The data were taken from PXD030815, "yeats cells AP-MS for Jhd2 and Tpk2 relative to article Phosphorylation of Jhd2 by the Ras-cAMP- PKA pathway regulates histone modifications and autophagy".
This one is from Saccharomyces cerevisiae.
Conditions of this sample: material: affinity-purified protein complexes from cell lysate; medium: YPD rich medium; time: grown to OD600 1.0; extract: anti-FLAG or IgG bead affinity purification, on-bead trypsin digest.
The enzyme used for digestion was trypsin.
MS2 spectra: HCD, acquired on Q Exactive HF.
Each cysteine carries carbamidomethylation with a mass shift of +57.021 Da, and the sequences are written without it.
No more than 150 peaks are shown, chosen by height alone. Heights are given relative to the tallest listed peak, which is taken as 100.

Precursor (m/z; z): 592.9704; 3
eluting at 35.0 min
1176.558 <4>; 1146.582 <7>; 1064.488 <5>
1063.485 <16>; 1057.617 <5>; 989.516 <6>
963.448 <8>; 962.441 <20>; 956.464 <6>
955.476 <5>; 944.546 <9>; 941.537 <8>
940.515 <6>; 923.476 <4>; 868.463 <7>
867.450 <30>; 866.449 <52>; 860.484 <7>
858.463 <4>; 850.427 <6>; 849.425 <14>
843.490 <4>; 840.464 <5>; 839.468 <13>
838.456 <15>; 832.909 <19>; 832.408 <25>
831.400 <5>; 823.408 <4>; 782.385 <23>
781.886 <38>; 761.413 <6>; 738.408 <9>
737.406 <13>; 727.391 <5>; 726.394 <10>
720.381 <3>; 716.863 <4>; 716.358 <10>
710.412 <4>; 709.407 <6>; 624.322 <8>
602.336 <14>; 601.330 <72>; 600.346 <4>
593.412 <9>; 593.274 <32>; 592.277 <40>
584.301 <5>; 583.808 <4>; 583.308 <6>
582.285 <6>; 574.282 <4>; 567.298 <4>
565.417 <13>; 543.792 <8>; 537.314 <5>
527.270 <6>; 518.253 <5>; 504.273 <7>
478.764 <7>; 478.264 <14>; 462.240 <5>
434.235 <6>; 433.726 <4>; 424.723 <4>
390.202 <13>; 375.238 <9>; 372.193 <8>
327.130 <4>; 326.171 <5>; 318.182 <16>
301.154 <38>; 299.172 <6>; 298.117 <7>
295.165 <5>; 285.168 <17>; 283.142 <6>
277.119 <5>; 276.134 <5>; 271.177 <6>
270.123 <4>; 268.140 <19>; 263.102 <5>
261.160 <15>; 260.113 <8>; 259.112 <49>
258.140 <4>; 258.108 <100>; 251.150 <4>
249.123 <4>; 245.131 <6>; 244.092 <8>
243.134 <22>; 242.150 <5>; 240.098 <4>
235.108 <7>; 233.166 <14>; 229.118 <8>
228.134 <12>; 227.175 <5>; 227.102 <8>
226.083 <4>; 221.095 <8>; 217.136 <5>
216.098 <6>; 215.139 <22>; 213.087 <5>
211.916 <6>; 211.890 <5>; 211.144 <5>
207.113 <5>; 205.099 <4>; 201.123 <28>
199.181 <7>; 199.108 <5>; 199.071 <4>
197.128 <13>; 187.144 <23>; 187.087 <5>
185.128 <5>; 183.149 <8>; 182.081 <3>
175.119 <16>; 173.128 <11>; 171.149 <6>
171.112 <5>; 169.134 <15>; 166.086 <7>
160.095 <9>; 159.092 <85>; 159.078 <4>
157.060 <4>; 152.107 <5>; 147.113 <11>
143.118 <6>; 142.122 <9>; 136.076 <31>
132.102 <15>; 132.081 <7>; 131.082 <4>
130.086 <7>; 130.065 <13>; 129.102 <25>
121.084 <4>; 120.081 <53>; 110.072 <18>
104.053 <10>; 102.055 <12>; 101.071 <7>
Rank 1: LTMERPVSFDPESIR
ID confidence: high
Modifications: none; Formula: C77H125N21O25S; Calculated mass: 1775.8876 Da; Precursor mass error: +1.0 ppm; Cleavages seen: 8 of 14; Protein: Glucose-6-phosphate 1-dehydrogenase (ZWF1, P11412); Location: 257-271; Neutral mass: 1775.889 Da; Specificity: one end was not made by the enzyme; Residues whose order the peaks leave open: M3-R5, P6-F9, S13-I14
Fragment assignments: 102.06 is immonium E, 104.05 is immonium M, 120.08 is immonium F, 121.08 is immonium F+i, 175.12 is y1, 187.14 is a2, 197.13 is b2-18, 215.14 is b2, 271.18 is y2-17, 318.18 is a3, 375.24 is y3, 504.27 is y4, 584.30 is y5-17, 601.33 is y5, 602.34 is y5+i, 716.36 is y6, 781.89 is y13^2, 782.39 is y13^2+i, 823.41 is y14-18^2, 832.41 is y14^2, 832.91 is y14^2+i, 1146.58 is y10